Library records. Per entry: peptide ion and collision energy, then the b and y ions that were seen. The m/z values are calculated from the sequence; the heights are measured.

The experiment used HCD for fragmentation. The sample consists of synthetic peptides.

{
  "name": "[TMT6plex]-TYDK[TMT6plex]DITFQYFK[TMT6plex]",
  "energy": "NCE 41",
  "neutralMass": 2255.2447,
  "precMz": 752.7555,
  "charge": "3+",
  "ms2": [[331.218, 190, "b1"], [376.276, 929, "y1"], [483.787, 30, "b4^2+"], [494.281, 70, "b2"], [523.344, 400, "y2"], [541.300, 999, "b5^2+"], [597.842, 140, "b6^2+"], [609.308, 470, "b3"], [648.366, 190, "b7^2+"], [686.407, 320, "y3"], [721.900, 120, "b8^2+"], [785.930, 200, "b9^2+"], [814.466, 130, "y4"], [824.479, 70, "y9^2+"], [961.534, 150, "y5"], [963.524, 20, "y11^2+"], [1062.582, 110, "y6"], [1081.593, 150, "b5"], [1175.666, 100, "y7"], [1194.677, 20, "b6"], [1290.693, 30, "y8"], [1295.725, 40, "b7"], [1570.852, 20, "b9"]]
}

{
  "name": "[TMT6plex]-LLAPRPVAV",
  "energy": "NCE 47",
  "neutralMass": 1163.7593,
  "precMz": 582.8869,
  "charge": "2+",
  "ms2": [[118.086, 60, "y1"], [189.123, 80, "y2"], [288.192, 30, "y3"], [343.254, 599, "b1"], [385.245, 260, "y4"], [390.768, 130, "b5^2+"], [439.295, 40, "b6^2+"], [456.338, 729, "b2"], [488.829, 20, "b7^2+"], [527.375, 999, "b3"], [541.346, 20, "y5"], [638.398, 140, "y6"], [709.436, 110, "y7"], [822.520, 140, "y8"]]
}

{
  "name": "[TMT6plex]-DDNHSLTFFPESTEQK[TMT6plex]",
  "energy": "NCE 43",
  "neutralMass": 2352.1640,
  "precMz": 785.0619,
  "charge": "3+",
  "ms2": [[345.197, 90, "b1"], [356.167, 829, "b4^2+"], [376.276, 430, "y1"], [399.683, 999, "b5^2+"], [456.225, 120, "b6^2+"], [460.224, 589, "b2"], [504.334, 310, "y2"], [506.749, 60, "b7^2+"], [524.280, 10, "y7^2+"], [574.267, 979, "b3"], [580.283, 20, "b8^2+"], [633.377, 150, "y3"], [711.326, 220, "b4"], [734.425, 90, "y4"], [798.358, 140, "b5"], [821.457, 180, "y5"], [911.442, 40, "b6"], [950.499, 70, "y6"], [1012.490, 30, "b7"], [1047.552, 160, "y7"], [1159.558, 10, "b8"], [1194.620, 20, "y8"]]
}

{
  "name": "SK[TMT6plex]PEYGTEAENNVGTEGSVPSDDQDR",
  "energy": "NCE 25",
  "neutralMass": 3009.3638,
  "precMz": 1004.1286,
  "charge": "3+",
  "ms2": [[175.119, 20, "y1"], [416.675, 20, "y7^2+"], [418.204, 20, "y3"], [445.297, 170, "b2"], [533.231, 40, "y4"], [561.287, 20, "b8^2+"], [596.806, 30, "b9^2+"], [661.327, 40, "b10^2+"], [671.393, 20, "b4"], [718.349, 30, "b11^2+"], [731.326, 20, "y14^2+"], [735.290, 20, "y6"], [775.370, 120, "b12^2+"], [824.904, 340, "b13^2+"], [832.343, 999, "y7"], [853.415, 60, "b14^2+"], [903.939, 40, "b15^2+"], [931.412, 100, "y8"], [968.460, 120, "b16^2+"], [996.971, 40, "b17^2+"], [1018.444, 40, "y9"], [1040.487, 60, "b18^2+"], [1075.465, 190, "y10"], [1090.021, 90, "b19^2+"], [1121.568, 50, "b8"], [1192.605, 40, "b9"], [1204.508, 80, "y11"], [1305.555, 40, "y12"], [1321.647, 50, "b10"], [1362.577, 240, "y13"], [1435.690, 20, "b11"], [1461.645, 20, "y14"], [1648.802, 20, "b13"]]
}

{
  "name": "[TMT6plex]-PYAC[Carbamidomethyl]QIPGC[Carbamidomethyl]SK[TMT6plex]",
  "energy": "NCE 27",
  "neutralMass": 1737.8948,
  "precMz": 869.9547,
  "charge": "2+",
  "ms2": [[376.276, 80, "y1"], [463.308, 70, "y2"], [490.286, 130, "b2"], [561.323, 160, "b3"], [623.338, 30, "y3"], [680.360, 40, "y4"], [721.354, 80, "b4"], [777.413, 999, "y5"], [849.413, 280, "b5"], [890.497, 110, "y6"], [962.497, 500, "b6"], [1018.555, 30, "y7"], [1178.586, 50, "y8"], [1249.623, 30, "y9"], [1276.602, 10, "b9"], [1363.634, 10, "b10"], [1412.686, 10, "y10"]]
}

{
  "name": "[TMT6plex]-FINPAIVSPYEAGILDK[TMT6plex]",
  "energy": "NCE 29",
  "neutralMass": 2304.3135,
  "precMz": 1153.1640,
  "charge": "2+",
  "ms2": [[376.276, 719, "y1"], [377.239, 340, "b1"], [490.323, 430, "b2"], [491.303, 180, "y2"], [604.366, 999, "b3"], [617.848, 10, "y9^2+"], [701.418, 70, "b4"], [717.471, 40, "y4"], [772.456, 360, "b5"], [774.492, 180, "y5"], [845.529, 210, "y6"], [885.540, 609, "b6"], [974.572, 70, "y7"], [984.608, 649, "b7"], [1071.640, 440, "b8"], [1137.635, 40, "y8"], [1234.688, 529, "y9"], [1321.720, 719, "y10"], [1331.756, 30, "b10"], [1420.788, 519, "y11"], [1460.799, 90, "b11"], [1531.836, 60, "b12"], [1533.873, 160, "y12"], [1588.857, 20, "b13"], [1604.910, 50, "y13"], [1701.941, 519, "b14"], [1816.005, 190, "y15"], [1929.089, 60, "y16"], [1930.052, 170, "b16"]]
}

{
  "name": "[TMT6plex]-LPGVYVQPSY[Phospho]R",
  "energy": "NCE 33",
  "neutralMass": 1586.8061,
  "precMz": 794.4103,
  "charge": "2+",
  "ms2": [[175.119, 80, "y1"], [343.254, 999, "b1"], [418.149, 10, "y2"], [440.307, 20, "b2"], [497.328, 40, "b3"], [596.397, 80, "b4"], [602.233, 200, "y4"], [623.287, 70, "y10^2+"], [730.292, 40, "y5"], [759.460, 80, "b5"], [829.360, 60, "y6"], [858.529, 90, "b6"], [986.587, 110, "b7"], [992.424, 100, "y7"], [1091.492, 20, "y8"], [1148.514, 60, "y9"], [1245.566, 679, "y10"], [1413.702, 10, "b10"]]
}